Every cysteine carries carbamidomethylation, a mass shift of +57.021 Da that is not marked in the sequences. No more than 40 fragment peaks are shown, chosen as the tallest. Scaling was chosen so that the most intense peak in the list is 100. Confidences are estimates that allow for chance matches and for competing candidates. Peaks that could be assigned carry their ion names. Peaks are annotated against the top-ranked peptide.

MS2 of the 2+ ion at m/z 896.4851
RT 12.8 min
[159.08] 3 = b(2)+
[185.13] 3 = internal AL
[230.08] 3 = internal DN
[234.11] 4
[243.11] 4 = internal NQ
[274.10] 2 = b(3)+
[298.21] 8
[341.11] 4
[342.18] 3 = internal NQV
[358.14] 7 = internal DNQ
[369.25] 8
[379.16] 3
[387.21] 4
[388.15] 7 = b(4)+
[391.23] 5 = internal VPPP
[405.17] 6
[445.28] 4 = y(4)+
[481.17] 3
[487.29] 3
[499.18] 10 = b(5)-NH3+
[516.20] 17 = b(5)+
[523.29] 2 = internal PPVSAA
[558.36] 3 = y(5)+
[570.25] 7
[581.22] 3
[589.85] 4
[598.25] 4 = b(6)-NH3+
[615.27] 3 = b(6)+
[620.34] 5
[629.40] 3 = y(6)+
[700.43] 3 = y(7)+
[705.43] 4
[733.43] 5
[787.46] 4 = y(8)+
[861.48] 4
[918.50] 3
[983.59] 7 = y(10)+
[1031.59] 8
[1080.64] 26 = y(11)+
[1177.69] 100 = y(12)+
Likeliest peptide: SADNQVPPPVSAALQGIK
Reliability: secure
Other contenders: none close
Precursor mass error: +1.7 ppm; Matched intensity: 72%; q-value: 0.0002; Order not fixed by the main ion series: S1-A2, P9-V10, Q15-K18

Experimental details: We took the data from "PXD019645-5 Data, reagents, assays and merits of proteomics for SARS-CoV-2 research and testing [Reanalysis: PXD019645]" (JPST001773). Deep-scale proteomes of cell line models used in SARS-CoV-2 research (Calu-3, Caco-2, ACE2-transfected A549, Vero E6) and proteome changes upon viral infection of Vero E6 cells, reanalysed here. Protease: trypsin. Measurements were performed with Orbitrap Fusion Lumos as the instrument.